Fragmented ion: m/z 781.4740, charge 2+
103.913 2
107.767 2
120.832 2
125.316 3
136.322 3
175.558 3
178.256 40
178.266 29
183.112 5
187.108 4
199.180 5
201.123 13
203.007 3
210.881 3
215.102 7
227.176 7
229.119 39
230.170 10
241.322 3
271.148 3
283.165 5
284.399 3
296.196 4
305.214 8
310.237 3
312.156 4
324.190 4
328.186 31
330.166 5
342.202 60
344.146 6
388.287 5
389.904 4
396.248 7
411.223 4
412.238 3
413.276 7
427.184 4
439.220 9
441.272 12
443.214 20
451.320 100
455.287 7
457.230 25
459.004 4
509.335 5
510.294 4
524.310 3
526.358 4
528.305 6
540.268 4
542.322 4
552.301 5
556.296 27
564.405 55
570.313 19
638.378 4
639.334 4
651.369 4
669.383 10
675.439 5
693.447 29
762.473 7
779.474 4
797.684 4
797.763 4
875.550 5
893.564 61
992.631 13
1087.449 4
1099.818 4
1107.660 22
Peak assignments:
DV-CO internal	187.108
IL-CO internal	199.180
a2	201.123
DV internal	215.102
IL internal	227.176
b2	229.119
tag ion	305.214
LSE-H2O internal	312.156
b3-H2O	324.190
LDV internal	328.186
LSE internal	330.166
b3	342.202
ILDV internal	441.272
y1	451.320
b4	455.287
DILD internal	457.230
a5	542.322
b5-H2O	552.301
y2	564.405
b5	570.313
b6-H2O	651.369
b6	669.383
y3-H2O	675.439
y3	693.447
y4-H2O	762.473
y5-H2O	875.550
y5	893.564
y6	992.631
y7	1107.660
Hits:
1. LDILDVLSEIK(+304.21) (confidence 0.99)
Formula: C65[13C]7H125N13[15N]2O22
Protein: Adenylosuccinate synthetase isozyme 1 (Adss1, P28650)
Protein positions: 364-374
Observed mass: 1560.933 Da
Stretches of unproven order: L1-D2, L7-S8

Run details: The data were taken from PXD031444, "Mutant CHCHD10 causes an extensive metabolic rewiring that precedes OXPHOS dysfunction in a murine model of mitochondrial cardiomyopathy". The sample was sourced from Mus musculus. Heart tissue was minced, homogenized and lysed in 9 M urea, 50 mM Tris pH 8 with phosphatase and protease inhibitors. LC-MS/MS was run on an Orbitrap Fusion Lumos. Conditions of this sample: material: heart. Proteins were cut into peptides with trypsin. Run on Orbitrap Fusion Lumos, fragmented with HCD.